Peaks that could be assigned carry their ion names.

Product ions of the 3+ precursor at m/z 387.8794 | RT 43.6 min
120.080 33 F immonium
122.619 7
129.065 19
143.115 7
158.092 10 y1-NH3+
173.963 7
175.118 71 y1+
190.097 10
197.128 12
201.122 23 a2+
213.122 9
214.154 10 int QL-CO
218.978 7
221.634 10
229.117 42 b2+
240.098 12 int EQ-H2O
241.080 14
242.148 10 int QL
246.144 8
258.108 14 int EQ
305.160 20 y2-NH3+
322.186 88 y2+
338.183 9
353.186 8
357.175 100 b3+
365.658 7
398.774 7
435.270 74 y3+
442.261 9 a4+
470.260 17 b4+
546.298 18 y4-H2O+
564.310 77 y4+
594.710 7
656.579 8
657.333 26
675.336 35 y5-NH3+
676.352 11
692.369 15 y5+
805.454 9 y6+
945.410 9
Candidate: VEQLQEIFR
Estimated confidence: 99%
PTMs: none; Molecular formula: C52H84N14O16; Theoretical neutral mass: 1160.6190 Da; Precursor mass error: -2.2 ppm; Matched intensity: 77%; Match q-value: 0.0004; Source protein: Vitellogenin-5 (vit-5, P06125); Residues: 330-338; Protein's organism: Caenorhabditis elegans; Measured neutral mass: 1160.616 Da; Residues the ladder does not order: V1-E2

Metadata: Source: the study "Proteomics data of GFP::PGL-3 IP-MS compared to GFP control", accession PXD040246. Taxonomy: Caenorhabditis elegans. Sample conditions: material: embryos; treatment: heat stress (26 °C); extract: GFP-Trap immunoprecipitation. The peptides come from proteins digested with trypsin. Fragmentation was carried out by HCD, with Orbitrap Exploris 480 as the instrument.